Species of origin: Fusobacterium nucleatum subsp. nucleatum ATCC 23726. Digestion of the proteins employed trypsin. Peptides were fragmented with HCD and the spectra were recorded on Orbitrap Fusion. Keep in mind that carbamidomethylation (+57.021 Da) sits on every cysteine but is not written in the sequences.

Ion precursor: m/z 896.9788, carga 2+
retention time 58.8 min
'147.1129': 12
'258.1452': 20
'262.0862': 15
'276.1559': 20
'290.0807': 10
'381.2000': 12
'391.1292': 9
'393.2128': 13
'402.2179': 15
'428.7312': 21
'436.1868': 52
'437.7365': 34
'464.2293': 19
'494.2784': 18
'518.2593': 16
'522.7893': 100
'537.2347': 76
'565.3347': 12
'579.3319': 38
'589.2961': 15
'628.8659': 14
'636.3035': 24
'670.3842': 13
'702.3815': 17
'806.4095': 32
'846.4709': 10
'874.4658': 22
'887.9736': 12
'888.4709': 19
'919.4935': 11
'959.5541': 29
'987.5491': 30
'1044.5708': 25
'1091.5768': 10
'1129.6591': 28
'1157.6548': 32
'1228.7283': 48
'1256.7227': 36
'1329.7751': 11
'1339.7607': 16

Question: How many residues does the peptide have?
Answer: 16 residues.

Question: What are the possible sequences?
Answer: RSHHALTAIGLVTCEK
Chance of being right: 99%
Could also be: nothing close

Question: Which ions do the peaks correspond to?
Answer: {"522.7893": "b10(2+)", "537.2347": "y4", "436.1868": "y3", "1228.7283": "a12", "579.3319": "b11(2+)", "1256.7227": "b12", "437.7365": "b8(2+)", "806.4095": "y7", "1157.6548": "b11", "987.5491": "b9", "959.5541": "a9", "1129.6591": "a11", "1044.5708": "b10", "636.3035": "y5", "874.4658": "b8", "428.7312": "b8-H2O(2+)", "276.1559": "y2", "258.1452": "y2-H2O", "888.4709": "precursor-NH3(2+)", "494.2784": "b9(2+)", "702.3815": "b6", "518.2593": "b4", "1339.7607": "b13-H2O", "589.2961": "b5", "262.0862": "internal TC", "628.8659": "b12(2+)", "670.3842": "b13-H2O(2+)", "381.2000": "b3", "147.1129": "y1", "887.9736": "precursor-H2O(2+)", "919.4935": "y8", "846.4709": "a8", "290.0807": "internal CE", "1091.5768": "y10", "391.1292": "internal TCE"}

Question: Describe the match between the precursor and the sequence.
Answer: Theory gives m/z 896.9780; the error is then +0.9 ppm.

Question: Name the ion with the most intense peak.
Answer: You are looking at b10(2+) at m/z 522.7893, which corresponds to the first 10 residues (RSHHALTAIG), charge 2+.